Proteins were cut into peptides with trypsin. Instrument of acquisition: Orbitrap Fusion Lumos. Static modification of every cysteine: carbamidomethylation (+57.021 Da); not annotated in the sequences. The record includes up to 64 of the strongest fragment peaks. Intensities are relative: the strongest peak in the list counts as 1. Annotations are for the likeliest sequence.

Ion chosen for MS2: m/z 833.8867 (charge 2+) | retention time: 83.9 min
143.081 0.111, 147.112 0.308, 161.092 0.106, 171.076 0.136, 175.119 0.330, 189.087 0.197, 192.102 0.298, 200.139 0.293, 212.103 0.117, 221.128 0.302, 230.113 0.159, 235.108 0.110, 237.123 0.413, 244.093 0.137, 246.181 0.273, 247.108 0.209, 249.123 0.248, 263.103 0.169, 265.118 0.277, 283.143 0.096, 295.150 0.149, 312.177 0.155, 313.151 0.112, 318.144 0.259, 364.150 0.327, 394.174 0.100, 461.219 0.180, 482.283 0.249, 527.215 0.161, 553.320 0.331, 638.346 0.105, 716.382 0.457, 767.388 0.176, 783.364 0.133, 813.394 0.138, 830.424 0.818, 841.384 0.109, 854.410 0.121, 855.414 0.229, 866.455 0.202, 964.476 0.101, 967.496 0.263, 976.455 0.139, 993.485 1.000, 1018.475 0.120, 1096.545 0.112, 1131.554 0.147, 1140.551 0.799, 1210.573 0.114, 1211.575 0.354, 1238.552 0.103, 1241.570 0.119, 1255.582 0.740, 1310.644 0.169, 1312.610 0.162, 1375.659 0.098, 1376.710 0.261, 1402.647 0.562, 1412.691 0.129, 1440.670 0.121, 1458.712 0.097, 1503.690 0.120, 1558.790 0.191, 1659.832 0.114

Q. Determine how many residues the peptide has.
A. It contains 13 residues.

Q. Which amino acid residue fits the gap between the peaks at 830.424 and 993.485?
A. For a gap of 163.061, the match is tyrosine (Y), with residue mass 163.063.

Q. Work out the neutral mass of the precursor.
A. 1665.759 Da, i.e. (m/z − 1.00728) × 2.

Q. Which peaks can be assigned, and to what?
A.
m/z 175.119: y1 +R
m/z 312.177: y2 +H
m/z 482.283: y4 +GI
m/z 553.320: y5 +A
m/z 716.382: y6 +Y
m/z 830.424: y7 +N
m/z 993.485: y8 +Y
m/z 1140.551: y9 +F
m/z 1255.582: y10 +D
m/z 1402.647: y11 +F
m/z 1503.690: y12 +T
m/z 265.118: b2 +YT
m/z 527.215: b4 +FD
m/z 295.150: y2-NH3
m/z 813.394: y7-NH3
m/z 976.455: y8-NH3
m/z 1238.552: y10-NH3
m/z 247.108: b2-H2O
m/z 394.174: b3-H2O
m/z 237.123: a2
m/z 221.128: internal-TF-CO
m/z 235.108: internal-YA
m/z 249.123: internal-TF
m/z 263.103: internal-FD
m/z 364.150: internal-TFD

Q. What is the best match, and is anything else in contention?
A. YTFDFYNYAGIHR 99%

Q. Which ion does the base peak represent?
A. The signal at m/z 993.485 corresponds to y8, namely the last 8 residues (YNYAGIHR), charge 1+.

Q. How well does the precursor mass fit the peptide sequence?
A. From the calculated m/z, 833.8861, an error of +0.8 ppm follows.